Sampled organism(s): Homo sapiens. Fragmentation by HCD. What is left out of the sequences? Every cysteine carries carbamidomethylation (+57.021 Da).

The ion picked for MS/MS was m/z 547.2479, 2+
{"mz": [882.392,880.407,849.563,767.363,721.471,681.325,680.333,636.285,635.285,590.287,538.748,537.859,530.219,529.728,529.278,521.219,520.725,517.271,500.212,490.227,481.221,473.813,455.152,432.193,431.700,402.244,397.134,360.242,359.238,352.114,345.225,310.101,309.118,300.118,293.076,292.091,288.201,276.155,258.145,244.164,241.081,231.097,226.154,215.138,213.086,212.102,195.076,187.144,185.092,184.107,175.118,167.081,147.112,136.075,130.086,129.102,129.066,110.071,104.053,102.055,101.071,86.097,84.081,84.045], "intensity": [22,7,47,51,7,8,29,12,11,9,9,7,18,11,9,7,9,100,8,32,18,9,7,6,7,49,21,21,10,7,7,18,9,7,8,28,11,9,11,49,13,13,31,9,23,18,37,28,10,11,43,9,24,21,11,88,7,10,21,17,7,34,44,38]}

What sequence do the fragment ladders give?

Neutral precursor mass: 1092.481 Da, from m/z 547.2479 at charge 2+.

Here is the y series, read from the C-terminus and starting from water plus a proton (19.018):
y1 175.118: +156.100 = R
y3 345.225: +170.107 = a gap, perhaps A + V, or G + L/I
y4 402.244: +57.019 = G
y5 517.271: +115.027 = a gap consistent with D
y6 680.333: +163.062 = Y
y7 767.363: +87.030 = S
y8 882.392: +115.029 = D
What is left from the last y ion to MH+: 211.10 = a gap, perhaps N + P

The steps fix [211.10 Da]DSY[115.027 Da]G[170.107 Da]R, where a mass stands for residues that they leave open.

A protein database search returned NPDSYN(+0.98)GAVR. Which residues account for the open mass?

NP weighs 211.096, for the gap of 211.10.
N(+0.98) weighs 115.027, for the gap of 115.027.
AV weighs 170.106, for the gap of 170.107.
Peptide mass: 1092.484 Da (calculated).

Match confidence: firm
Labelled peaks: [(175.12, "y1"), (345.23, "y3"), (402.24, "y4"), (517.27, "y5"), (680.33, "y6"), (767.36, "y7"), (882.39, "y8"), (490.23, "y9 2+"), (212.10, "b2"), (481.22, "y9-H2O 2+"), (195.08, "b2-NH3"), (309.12, "b3-H2O"), (310.10, "b3-NH3"), (397.13, "b4-NH3"), (184.11, "a2"), (300.12, "internal-PDS"), (136.08, "imm Y")]